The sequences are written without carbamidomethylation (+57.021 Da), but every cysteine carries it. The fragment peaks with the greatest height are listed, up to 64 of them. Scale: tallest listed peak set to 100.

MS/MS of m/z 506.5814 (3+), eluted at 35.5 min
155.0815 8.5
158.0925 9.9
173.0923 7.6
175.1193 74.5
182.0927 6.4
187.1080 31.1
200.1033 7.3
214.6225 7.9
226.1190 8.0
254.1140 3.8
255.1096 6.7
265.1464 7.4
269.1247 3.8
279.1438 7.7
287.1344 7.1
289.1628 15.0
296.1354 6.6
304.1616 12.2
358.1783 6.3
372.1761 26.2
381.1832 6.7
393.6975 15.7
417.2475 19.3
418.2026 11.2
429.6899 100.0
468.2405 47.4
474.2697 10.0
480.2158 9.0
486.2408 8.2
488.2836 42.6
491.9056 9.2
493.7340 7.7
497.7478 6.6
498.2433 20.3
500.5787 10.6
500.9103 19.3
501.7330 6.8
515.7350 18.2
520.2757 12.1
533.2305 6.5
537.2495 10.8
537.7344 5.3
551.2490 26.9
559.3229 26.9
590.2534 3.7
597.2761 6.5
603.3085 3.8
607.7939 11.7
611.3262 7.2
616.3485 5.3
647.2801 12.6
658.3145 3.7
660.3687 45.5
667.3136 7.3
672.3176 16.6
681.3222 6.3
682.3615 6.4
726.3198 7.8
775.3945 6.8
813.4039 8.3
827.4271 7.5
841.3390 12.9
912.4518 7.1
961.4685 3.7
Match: DRREGEDTAAIER
Estimated confidence: 99%
Alternative assignments: none in contention
Share of listed intensity explained: 66% | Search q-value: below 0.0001 | Species: Ruegeria pomeroyi | Measured neutral mass: 1516.722 Da | Order taken from the database: G5-E6
Explained peaks:
155.0815 8.5 int(TA-H2O)
158.0925 9.9 y1-NH3
173.0923 7.6 int(TA)
175.1193 74.5 y1
182.0927 6.4 ?
187.1080 31.1 ?
200.1033 7.3 ?
214.6225 7.9 b3++
226.1190 8.0 ?
254.1140 3.8 ?
255.1096 6.7 b2-NH3
265.1464 7.4 ?
269.1247 3.8 ?
279.1438 7.7 b4++
287.1344 7.1 y2-NH3
289.1628 15.0 ?
296.1354 6.6 ?
304.1616 12.2 y2
358.1783 6.3 ?
372.1761 26.2 b6++
381.1832 6.7 ?
393.6975 15.7 ?
417.2475 19.3 y3
418.2026 11.2 ?
429.6899 100.0 b7++
468.2405 47.4 y12+++
474.2697 10.0 ?
480.2158 9.0 b8++
486.2408 8.2 ?
488.2836 42.6 y4
491.9056 9.2 ?
493.7340 7.7 ?
497.7478 6.6 ?
498.2433 20.3 ?
500.5787 10.6 p-H2O+++
500.9103 19.3 p-NH3+++
501.7330 6.8 ?
515.7350 18.2 b9++
520.2757 12.1 ?
533.2305 6.5 ?
537.2495 10.8 ?
537.7344 5.3 ?
551.2490 26.9 b10++
559.3229 26.9 y5
590.2534 3.7 ?
597.2761 6.5 b5-NH3
603.3085 3.8 ?
607.7939 11.7 b11++
611.3262 7.2 ?
616.3485 5.3 ?
647.2801 12.6 ?
658.3145 3.7 ?
660.3687 45.5 y6
667.3136 7.3 ?
672.3176 16.6 b12++
681.3222 6.3 ?
682.3615 6.4 ?
726.3198 7.8 b6-NH3
775.3945 6.8 y7
813.4039 8.3 ?
827.4271 7.5 ?
841.3390 12.9 b7-NH3
912.4518 7.1 ?
961.4685 3.7 y9

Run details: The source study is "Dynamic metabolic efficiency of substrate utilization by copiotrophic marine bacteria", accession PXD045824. Species listed for the study: Alteromonas macleodii and Ruegeria pomeroyi DSS-3. Sample conditions: strain: DSS-3; material: cells; medium: acetate. The sample was digested using trypsin. Note that the instrument was Orbitrap Fusion.